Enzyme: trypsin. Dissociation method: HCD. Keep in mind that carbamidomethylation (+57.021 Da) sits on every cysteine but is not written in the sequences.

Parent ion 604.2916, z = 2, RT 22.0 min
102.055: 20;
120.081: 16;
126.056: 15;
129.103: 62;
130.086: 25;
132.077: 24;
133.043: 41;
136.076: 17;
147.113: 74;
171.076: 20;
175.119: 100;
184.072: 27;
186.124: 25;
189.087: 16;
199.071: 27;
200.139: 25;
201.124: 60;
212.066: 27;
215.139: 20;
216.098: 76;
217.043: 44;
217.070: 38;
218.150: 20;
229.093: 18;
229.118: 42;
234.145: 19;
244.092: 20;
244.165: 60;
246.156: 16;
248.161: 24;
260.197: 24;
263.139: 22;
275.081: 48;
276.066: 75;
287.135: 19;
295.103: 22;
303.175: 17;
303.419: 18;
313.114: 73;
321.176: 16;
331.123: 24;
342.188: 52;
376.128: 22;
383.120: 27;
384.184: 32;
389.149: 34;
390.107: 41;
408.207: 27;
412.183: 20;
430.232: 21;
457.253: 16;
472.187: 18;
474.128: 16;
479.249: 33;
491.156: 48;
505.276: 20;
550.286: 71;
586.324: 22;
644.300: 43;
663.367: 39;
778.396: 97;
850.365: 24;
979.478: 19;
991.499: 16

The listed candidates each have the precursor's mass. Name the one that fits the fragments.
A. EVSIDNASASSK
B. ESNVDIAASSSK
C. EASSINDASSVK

Option B.

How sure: fairly confident
What each peak is: {"y_8+": 778.396, "y_1+": 147.113, "b_3-H2O+": 313.114, "y_6+": 550.286, "y_1-H2O+": 129.103, "y_7+": 663.367, "y_5+": 479.249, "b_2-H2O+": 199.071, "y_4+": 408.207, "y_1-NH3+": 130.086, "b_3+": 331.123, "y_9-H2O++": 430.232, "a_1+": 102.055, "b_4-H2O+": 412.183, "y_2+": 234.145, "y_3+": 321.176, "y_10+": 991.499, "a_2+": 189.087}